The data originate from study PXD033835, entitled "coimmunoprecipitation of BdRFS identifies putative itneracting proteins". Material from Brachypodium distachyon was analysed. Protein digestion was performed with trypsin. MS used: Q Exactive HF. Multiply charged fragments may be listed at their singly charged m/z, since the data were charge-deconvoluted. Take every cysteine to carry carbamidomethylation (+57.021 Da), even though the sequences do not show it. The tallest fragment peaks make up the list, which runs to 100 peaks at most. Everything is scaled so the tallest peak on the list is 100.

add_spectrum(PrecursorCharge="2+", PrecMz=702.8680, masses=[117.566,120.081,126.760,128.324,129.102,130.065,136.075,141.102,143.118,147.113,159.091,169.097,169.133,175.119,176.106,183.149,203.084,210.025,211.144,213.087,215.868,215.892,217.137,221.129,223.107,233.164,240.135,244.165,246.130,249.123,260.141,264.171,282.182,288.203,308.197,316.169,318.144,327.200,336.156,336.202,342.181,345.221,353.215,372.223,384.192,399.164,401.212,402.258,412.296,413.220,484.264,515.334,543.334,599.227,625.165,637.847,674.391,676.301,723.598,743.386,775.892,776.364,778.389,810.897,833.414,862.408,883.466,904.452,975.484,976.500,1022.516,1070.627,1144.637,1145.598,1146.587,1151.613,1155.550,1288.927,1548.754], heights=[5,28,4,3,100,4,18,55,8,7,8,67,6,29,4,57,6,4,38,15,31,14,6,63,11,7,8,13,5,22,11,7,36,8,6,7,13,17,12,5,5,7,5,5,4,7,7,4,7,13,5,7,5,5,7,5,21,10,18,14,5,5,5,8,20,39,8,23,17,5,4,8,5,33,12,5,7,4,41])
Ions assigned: 175.12 y1 | 401.21 y3 | 676.30 y6 | 862.41 y8 | 975.48 y9 | 1145.60 y11 | 260.14 b2 | 543.33 b5 | 384.19 y3-NH3 | 413.22 b4-NH3 | 515.33 a5
Best hit: MKGLLSVSGMPQ[+0.9840]R, 60%
Measured neutral mass: 1403.721 Da